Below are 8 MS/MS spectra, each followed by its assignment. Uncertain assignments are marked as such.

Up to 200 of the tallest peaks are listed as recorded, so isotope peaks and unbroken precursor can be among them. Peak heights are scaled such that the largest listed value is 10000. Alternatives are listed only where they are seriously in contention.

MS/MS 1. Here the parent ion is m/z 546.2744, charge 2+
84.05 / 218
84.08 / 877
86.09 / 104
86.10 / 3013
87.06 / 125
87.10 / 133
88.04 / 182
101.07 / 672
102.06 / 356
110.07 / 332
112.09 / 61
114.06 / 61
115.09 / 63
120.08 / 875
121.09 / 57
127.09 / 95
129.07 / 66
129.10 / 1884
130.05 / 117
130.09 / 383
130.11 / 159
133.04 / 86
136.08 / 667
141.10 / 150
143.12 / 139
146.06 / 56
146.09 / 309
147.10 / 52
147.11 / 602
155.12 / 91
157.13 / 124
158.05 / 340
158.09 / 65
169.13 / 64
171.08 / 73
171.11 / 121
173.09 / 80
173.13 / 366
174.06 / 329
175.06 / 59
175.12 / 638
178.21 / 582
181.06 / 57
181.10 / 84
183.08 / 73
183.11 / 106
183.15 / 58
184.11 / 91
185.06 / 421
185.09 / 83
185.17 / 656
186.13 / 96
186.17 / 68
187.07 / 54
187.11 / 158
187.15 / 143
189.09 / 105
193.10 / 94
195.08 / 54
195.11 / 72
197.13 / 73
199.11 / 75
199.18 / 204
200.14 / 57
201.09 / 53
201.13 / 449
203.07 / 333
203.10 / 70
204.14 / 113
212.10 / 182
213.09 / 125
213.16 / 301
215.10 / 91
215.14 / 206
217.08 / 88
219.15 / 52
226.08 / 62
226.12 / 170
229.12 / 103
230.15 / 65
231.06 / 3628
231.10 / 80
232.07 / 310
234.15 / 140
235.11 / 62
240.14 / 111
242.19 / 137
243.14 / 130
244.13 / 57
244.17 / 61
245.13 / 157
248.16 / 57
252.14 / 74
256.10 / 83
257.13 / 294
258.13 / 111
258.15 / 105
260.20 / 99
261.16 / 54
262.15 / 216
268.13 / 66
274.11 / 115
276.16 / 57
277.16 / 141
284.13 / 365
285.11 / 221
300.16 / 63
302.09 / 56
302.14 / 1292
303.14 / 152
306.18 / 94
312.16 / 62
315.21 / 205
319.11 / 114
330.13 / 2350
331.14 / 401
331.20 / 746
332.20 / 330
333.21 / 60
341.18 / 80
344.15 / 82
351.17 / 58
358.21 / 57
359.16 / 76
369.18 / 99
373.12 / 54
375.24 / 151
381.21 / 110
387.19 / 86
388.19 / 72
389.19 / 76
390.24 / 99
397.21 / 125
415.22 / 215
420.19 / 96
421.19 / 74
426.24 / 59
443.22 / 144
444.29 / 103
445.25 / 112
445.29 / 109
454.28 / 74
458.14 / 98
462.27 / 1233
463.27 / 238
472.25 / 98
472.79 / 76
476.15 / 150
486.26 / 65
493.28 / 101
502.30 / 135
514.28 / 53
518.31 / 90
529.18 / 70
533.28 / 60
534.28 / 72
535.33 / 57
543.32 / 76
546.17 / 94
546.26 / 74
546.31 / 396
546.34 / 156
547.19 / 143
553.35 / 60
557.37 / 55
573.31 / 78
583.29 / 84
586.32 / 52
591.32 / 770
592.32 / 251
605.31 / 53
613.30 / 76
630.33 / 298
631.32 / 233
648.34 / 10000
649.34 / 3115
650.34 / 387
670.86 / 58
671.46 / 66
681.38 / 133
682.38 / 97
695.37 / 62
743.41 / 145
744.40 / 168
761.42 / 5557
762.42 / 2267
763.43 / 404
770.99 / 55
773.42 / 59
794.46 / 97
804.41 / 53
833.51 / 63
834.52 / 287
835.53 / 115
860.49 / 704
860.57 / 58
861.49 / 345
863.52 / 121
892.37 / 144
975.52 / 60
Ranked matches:
1) N(deam)DVIGESLSR isolated at M+1 (confidence 99%)
Bond coverage: 9 of 9
Fragment assignments:
immonium E-H2O: 84.05
immonium L/I: 86.10
immonium L/I M+1: 87.10
a1: 88.04
immonium E: 102.06
immonium R-NH3: 112.09
IG-CO internal: 143.12
y1-NH3: 158.09
IG internal: 171.11
SL-CO internal: 173.13
y1: 175.12
SL-H2O internal: 183.11
VI-CO internal: 185.17
VI-CO internal M+1: 186.17
GE internal: 187.07
DV-CO internal: 187.11
ES-CO internal: 189.09
SL internal: 201.13
a2: 203.07
VI internal: 213.16
DV internal: 215.10
ES internal: 217.08
b2: 231.06
b2 M+1: 232.07
y2-NH3: 245.13
GES-H2O internal: 256.10
y2: 262.15
GES internal: 274.11
IGE internal: 300.16
a3: 302.14
a3 M+1: 303.14
b3: 330.13
b3 M+1: 331.14
y3-NH3: 358.21
y3: 375.24
y7++: 381.21
IGES internal: 387.19
a4: 415.22
b4: 443.22
y4-NH3: 445.25
y4: 462.27
y4 M+1: 463.27
y5-H2O: 573.31
y5: 591.32
y5 M+1: 592.32
y6-H2O: 630.33
y6-NH3: 631.32
y6: 648.34
y6 M+1: 649.34
y6 M+2: 650.34
y7-H2O: 743.41
y7-NH3: 744.40
y7: 761.42
y7 M+1: 762.42
y7 M+2: 763.43
y8: 860.49
y8 M+1: 861.49
y9: 975.52

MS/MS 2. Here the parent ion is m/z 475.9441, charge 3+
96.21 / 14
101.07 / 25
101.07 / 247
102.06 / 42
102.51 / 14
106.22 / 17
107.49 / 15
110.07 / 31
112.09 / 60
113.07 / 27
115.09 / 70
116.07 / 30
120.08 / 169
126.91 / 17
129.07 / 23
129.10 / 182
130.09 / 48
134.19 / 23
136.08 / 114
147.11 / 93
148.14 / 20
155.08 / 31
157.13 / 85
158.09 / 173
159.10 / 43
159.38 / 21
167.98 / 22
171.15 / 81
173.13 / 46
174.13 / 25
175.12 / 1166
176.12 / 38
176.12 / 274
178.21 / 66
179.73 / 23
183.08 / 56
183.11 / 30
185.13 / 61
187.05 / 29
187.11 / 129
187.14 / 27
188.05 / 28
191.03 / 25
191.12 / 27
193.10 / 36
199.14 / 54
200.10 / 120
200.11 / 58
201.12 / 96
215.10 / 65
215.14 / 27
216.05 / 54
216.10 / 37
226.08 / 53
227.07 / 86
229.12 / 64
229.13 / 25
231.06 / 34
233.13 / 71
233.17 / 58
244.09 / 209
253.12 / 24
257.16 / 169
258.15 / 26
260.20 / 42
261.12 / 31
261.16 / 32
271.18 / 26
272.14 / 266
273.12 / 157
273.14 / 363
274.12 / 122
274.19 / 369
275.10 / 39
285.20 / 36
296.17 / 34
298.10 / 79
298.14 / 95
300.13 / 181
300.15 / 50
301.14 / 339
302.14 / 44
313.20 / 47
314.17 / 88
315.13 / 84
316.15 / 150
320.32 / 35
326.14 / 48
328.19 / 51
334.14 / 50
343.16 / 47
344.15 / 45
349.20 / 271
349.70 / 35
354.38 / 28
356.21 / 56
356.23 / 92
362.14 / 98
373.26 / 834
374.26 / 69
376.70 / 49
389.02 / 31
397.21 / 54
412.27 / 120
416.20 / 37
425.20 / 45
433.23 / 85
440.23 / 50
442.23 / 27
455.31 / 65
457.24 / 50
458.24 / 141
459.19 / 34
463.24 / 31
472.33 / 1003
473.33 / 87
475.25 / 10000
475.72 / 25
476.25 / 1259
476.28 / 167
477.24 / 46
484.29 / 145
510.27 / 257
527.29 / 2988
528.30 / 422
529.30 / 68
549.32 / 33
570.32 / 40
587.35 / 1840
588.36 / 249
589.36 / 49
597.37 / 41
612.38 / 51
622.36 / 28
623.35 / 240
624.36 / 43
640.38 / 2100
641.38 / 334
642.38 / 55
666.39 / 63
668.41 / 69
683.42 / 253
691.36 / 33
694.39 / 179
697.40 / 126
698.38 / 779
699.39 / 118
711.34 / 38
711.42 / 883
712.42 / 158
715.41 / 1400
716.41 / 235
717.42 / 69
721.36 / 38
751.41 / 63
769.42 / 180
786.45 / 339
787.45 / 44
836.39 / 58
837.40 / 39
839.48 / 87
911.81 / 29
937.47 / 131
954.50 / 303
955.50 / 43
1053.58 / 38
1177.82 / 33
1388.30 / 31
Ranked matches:
1) (ac)-RLVDIAQDVVVR isolated at M+1 (confidence 90%)
Bond coverage: 7 of 11
Fragment assignments:
immonium Q: 101.07
immonium R-NH3: 112.09
y1-NH3: 158.09
y1-NH3 M+1: 159.10
y1: 175.12
y1 M+1: 176.12
y2-NH3: 257.16
y2: 274.19
DIA internal: 300.15
DVV internal: 314.17
AQD internal: 315.13
LVD internal: 328.19
QDV internal: 343.16
y6-H2O++: 349.20
y6-H2O++ M+1: 349.70
y3-NH3: 356.23
y3: 373.26
y3 M+1: 374.26
QDVV internal: 442.23
y4: 472.33
y4 M+1: 473.33
y5-NH3: 570.32
y5: 587.35
y5 M+1: 588.36
y5 M+2: 589.36
y6-H2O: 697.40
y6-NH3: 698.38
y6-NH3 M+1: 699.39
y6: 715.41
y6 M+1: 716.41
y6 M+2: 717.42
y7-NH3: 769.42
y7: 786.45
y7 M+1: 787.45

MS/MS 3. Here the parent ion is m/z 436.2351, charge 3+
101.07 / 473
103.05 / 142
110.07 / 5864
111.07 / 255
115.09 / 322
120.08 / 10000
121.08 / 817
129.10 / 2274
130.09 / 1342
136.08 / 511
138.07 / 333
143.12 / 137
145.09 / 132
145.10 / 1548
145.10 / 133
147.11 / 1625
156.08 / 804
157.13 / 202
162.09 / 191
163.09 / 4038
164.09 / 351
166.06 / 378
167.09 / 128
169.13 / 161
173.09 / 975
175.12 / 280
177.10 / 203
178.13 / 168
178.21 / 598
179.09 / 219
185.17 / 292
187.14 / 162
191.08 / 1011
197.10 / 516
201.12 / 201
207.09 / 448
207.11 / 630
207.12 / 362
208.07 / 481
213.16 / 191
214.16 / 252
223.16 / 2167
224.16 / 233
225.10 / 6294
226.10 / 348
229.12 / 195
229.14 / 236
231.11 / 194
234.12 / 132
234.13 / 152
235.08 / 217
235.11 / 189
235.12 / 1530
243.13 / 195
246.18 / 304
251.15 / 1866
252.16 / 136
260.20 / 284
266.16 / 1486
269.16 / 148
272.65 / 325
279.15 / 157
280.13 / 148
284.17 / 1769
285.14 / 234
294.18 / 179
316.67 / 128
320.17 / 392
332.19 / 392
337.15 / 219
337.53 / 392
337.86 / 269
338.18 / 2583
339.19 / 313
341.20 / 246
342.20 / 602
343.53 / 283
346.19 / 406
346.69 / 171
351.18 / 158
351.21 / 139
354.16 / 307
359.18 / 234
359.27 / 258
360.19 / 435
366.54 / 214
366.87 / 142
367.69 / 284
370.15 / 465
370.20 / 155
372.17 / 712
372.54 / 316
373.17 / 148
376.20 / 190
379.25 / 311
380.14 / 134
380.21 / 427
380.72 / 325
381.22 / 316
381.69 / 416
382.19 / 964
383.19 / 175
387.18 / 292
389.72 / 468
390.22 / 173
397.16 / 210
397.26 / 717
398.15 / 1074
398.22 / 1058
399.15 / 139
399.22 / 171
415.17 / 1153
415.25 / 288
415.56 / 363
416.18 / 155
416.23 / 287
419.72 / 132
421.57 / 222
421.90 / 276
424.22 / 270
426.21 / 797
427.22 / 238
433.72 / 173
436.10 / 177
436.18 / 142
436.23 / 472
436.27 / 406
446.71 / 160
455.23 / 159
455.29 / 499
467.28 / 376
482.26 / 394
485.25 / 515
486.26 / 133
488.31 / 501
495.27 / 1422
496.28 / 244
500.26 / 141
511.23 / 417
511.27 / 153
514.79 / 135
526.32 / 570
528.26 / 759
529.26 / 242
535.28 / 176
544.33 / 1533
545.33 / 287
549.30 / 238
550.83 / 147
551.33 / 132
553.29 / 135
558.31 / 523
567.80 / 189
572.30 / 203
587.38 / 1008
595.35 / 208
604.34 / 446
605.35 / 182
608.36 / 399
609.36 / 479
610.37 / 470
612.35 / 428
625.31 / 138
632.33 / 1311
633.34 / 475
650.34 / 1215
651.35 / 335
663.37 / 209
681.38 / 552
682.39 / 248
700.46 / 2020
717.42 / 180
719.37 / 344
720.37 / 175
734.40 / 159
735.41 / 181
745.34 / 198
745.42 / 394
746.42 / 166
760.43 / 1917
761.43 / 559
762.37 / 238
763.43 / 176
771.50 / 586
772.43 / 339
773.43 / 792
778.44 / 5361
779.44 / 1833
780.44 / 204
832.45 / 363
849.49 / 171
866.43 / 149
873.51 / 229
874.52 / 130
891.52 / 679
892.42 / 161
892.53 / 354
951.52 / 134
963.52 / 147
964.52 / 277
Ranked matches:
1) (ac)-FSHIPHFLHK isolated at M+2 (confidence 99%)
Bond coverage: 9 of 9
Fragment assignments:
immonium H: 110.07
immonium H M+1: 111.07
immonium F: 120.08
immonium F M+1: 121.08
y1-H2O: 129.10
y1-NH3: 130.09
y1: 147.11
a1: 162.09
y2-H2O: 266.16
y2: 284.17
SHI-H2O internal: 320.17
SHI internal: 338.18
SHI internal M+1: 339.19
y5++: 341.20
y8+++: 343.53
y9+++: 372.54
y3-H2O: 379.25
PHF internal: 382.19
PHF internal M+1: 383.19
y6++: 389.72
y6++ M+1: 390.22
y3: 397.26
HFL internal: 398.22
HFL internal M+1: 399.22
IPHF internal: 495.27
IPHF internal M+1: 496.28
y8++: 514.79
y4-H2O: 526.32
HFLH internal: 535.28
y4: 544.33
y4 M+1: 545.33
y9-H2O++: 549.30
y9++: 558.31
PHFLH internal: 632.33
PHFLH internal M+1: 633.34
y5: 681.38
y5 M+1: 682.39
y6: 778.44
y6 M+1: 779.44
y6 M+2: 780.44
y7: 891.52
y7 M+1: 892.53

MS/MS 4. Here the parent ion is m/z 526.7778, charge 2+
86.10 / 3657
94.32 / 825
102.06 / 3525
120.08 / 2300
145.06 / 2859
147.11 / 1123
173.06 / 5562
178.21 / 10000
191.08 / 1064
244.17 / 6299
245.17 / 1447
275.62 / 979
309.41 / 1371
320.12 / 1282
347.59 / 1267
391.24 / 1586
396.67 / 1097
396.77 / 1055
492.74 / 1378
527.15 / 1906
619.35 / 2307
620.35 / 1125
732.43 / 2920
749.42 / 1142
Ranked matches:
1) DGFILN(deam)MLK isolated at M+1 (confidence 99%)
Bond coverage: 5 of 8
Fragment assignments:
immonium L/I: 86.10
immonium F: 120.08
a2: 145.06
y1: 147.11
b2: 173.06
b3: 320.12
y3: 391.24
y5: 619.35
y5 M+1: 620.35
y6: 732.43

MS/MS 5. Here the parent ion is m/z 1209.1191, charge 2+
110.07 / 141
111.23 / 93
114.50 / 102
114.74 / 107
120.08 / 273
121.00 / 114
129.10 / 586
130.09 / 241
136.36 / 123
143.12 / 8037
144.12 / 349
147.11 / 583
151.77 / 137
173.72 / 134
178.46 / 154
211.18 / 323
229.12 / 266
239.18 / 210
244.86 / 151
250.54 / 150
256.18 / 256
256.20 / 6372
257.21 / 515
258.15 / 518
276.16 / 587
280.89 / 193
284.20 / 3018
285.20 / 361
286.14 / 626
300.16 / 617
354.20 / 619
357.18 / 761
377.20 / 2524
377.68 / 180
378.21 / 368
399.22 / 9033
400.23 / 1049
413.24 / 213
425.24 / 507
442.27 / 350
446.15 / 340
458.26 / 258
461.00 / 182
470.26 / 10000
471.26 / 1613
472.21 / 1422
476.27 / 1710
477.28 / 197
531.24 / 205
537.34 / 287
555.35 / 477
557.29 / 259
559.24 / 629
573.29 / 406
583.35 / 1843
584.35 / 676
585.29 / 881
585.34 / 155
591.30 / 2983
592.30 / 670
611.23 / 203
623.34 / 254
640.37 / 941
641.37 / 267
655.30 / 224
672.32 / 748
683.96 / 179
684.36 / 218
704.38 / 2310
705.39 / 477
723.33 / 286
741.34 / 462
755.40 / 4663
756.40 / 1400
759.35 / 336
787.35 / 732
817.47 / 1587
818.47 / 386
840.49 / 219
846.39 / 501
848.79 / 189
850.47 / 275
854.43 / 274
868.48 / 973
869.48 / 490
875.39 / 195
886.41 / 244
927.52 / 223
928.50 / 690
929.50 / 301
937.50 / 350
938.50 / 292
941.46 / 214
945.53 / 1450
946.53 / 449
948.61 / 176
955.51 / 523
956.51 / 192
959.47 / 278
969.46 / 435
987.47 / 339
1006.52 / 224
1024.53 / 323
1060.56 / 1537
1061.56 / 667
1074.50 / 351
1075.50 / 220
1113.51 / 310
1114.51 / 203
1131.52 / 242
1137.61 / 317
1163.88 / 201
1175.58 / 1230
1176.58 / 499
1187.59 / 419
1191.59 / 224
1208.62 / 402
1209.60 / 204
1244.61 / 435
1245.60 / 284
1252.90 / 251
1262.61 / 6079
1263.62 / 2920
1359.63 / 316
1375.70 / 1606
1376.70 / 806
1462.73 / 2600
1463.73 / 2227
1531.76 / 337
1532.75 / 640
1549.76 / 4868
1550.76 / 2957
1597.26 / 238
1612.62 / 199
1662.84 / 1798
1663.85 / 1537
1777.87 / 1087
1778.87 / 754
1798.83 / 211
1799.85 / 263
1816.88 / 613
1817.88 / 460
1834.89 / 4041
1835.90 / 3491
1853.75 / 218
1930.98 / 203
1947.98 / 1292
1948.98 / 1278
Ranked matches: no confident match

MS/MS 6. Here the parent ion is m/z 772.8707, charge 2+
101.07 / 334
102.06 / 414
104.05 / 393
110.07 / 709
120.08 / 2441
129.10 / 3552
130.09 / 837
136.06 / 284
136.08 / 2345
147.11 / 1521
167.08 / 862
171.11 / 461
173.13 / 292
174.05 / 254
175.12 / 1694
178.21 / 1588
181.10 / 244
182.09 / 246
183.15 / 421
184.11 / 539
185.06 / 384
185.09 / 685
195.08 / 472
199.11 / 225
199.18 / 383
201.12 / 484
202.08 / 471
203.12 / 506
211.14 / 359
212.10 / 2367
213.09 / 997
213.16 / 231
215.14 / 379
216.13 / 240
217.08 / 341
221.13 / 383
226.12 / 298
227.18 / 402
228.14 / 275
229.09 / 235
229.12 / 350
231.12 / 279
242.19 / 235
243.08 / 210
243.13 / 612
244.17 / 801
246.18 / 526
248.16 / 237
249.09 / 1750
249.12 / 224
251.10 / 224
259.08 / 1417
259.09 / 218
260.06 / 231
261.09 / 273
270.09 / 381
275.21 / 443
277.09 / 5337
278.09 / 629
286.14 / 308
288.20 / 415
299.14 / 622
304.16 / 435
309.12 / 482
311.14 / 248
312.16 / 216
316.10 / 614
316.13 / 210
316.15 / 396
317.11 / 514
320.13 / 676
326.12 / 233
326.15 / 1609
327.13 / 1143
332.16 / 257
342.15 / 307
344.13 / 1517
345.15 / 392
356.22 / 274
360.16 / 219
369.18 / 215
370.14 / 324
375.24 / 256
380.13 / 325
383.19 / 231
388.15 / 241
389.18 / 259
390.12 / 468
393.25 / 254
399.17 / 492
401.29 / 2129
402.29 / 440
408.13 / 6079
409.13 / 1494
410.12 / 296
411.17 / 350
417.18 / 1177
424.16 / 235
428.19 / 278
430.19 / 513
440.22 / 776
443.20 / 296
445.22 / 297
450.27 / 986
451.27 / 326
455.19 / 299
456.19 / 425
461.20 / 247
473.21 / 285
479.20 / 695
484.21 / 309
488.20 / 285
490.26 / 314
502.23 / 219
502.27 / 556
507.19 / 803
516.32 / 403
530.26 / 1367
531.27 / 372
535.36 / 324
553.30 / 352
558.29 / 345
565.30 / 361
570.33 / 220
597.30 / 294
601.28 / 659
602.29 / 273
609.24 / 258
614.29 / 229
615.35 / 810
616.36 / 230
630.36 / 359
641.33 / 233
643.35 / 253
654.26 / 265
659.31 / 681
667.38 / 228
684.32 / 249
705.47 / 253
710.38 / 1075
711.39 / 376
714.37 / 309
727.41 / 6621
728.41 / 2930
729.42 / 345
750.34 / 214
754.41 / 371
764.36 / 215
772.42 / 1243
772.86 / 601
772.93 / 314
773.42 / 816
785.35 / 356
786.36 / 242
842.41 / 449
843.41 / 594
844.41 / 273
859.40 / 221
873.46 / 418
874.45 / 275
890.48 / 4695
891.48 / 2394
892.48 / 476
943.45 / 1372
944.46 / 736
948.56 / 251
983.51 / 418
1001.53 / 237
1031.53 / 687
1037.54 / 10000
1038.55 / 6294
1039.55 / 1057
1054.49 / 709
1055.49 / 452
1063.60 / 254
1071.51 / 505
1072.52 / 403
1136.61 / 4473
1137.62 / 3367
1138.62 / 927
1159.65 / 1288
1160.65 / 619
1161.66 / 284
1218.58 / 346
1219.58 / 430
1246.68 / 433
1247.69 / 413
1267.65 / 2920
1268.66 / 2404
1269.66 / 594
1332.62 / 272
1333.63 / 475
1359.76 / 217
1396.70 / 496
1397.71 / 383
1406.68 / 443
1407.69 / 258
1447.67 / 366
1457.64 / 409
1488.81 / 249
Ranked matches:
1) M(ox)EMVFYPNDLLR isolated at M+1 (confidence 99%)
Bond coverage: 11 of 11
Fragment assignments:
immonium E: 102.06
immonium M: 104.05
immonium F: 120.08
immonium Y: 136.08
y1: 175.12
PN-CO internal: 184.11
LL-CO internal: 199.18
DL-CO internal: 201.12
MV-CO internal: 203.12
PN internal: 212.10
b2-CH4SO: 213.09
LL internal: 227.18
DL internal: 229.12
MV internal: 231.12
EM-H2O internal: 243.08
a2: 249.09
b2-H2O: 259.08
EM internal: 261.09
b2: 277.09
b2 M+1: 278.09
y2: 288.20
FY internal: 311.14
PND internal: 327.13
EMV-H2O internal: 342.15
b3-CH4SO: 344.13
EMV internal: 360.16
a3: 380.13
b3-H2O: 390.12
y3: 401.29
y3 M+1: 402.29
b3: 408.13
b3 M+1: 409.13
PNDL internal: 440.22
b4-CH4SO: 443.20
a4: 479.20
b4: 507.19
y4: 516.32
PNDLL internal: 553.30
y5: 630.36
y6-NH3: 710.38
y6-NH3 M+1: 711.39
y6: 727.41
y6 M+1: 728.41
y6 M+2: 729.42
y7-NH3: 873.46
y7-NH3 M+1: 874.45
y7: 890.48
y7 M+1: 891.48
y7 M+2: 892.48
y8: 1037.54
y8 M+1: 1038.55
y8 M+2: 1039.55
y9: 1136.61
y9 M+1: 1137.62
y9 M+2: 1138.62
y10: 1267.65
y10 M+1: 1268.66
y10 M+2: 1269.66
y11: 1396.70
y11 M+1: 1397.71

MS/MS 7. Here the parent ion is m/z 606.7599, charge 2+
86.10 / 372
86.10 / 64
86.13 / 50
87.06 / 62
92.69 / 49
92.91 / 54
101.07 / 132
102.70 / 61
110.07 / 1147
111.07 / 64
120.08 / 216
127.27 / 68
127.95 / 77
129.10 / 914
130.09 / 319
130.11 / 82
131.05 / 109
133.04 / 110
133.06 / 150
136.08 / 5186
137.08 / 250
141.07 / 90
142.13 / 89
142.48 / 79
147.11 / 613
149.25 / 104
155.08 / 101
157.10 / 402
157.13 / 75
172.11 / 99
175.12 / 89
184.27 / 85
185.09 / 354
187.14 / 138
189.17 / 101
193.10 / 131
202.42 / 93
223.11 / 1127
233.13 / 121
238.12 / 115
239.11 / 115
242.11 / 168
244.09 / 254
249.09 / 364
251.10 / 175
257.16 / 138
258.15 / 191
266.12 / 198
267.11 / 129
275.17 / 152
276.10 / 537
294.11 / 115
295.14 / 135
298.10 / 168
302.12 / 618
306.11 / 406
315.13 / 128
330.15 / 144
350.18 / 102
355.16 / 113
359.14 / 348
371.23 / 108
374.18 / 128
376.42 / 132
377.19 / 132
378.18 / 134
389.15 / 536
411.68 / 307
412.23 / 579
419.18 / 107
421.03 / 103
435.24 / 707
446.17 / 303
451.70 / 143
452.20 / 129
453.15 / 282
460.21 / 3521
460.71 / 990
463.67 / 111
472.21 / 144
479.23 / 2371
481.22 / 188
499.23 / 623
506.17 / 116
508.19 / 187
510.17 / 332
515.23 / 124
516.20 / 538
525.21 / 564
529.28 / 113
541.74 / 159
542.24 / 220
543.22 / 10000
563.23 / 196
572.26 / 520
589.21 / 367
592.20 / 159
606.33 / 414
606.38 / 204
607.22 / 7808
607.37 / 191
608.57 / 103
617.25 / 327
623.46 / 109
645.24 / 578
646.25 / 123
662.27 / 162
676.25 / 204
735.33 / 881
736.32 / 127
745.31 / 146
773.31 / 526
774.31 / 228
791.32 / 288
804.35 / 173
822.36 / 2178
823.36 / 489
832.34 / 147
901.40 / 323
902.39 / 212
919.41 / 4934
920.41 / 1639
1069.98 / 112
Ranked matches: unassigned

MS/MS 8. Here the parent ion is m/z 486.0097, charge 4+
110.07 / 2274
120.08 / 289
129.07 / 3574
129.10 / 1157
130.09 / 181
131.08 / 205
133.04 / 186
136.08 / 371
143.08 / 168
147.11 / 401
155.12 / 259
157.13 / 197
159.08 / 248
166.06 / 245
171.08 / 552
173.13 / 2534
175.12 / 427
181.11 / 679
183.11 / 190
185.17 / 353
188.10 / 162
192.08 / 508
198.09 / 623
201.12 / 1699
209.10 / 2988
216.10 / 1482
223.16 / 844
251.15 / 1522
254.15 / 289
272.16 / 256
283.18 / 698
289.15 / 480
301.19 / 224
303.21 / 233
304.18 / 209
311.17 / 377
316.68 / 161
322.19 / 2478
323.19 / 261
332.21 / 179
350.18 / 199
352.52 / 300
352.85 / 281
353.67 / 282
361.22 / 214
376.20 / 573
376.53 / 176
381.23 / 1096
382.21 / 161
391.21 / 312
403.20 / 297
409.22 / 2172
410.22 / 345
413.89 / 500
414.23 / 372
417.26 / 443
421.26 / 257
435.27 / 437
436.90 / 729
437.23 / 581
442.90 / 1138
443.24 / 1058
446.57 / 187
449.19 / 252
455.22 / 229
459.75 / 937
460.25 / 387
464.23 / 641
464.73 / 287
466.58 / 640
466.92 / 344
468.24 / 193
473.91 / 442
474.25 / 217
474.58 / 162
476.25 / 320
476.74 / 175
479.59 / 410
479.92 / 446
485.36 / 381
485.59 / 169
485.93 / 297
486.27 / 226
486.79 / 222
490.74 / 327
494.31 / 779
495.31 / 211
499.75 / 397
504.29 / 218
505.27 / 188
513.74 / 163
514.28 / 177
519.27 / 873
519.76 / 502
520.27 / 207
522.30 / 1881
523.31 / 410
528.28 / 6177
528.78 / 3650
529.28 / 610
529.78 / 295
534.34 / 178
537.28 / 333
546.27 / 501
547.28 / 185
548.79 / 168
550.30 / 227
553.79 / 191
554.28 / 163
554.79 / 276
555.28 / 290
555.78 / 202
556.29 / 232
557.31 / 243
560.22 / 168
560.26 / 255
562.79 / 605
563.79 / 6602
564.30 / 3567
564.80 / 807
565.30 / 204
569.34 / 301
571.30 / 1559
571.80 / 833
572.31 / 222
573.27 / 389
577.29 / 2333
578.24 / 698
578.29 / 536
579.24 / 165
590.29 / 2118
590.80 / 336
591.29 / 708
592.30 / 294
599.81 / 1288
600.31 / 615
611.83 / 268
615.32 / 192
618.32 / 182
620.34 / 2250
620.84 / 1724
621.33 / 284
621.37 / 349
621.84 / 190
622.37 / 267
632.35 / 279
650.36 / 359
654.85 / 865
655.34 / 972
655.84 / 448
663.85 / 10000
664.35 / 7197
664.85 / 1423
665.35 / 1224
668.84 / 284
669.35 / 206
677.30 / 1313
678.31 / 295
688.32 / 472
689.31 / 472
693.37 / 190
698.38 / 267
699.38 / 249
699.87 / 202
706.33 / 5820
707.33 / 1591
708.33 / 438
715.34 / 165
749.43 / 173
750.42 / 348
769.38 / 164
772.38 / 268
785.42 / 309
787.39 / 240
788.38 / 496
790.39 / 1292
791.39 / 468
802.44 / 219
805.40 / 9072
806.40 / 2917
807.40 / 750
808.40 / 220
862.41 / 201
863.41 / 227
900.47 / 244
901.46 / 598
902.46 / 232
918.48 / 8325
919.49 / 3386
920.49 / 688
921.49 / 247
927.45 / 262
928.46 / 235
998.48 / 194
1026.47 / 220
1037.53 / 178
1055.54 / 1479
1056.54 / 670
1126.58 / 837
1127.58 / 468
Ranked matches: no reliable match

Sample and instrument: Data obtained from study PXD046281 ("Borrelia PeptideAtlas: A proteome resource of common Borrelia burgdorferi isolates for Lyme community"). The biological source of the sample is Borreliella burgdorferi. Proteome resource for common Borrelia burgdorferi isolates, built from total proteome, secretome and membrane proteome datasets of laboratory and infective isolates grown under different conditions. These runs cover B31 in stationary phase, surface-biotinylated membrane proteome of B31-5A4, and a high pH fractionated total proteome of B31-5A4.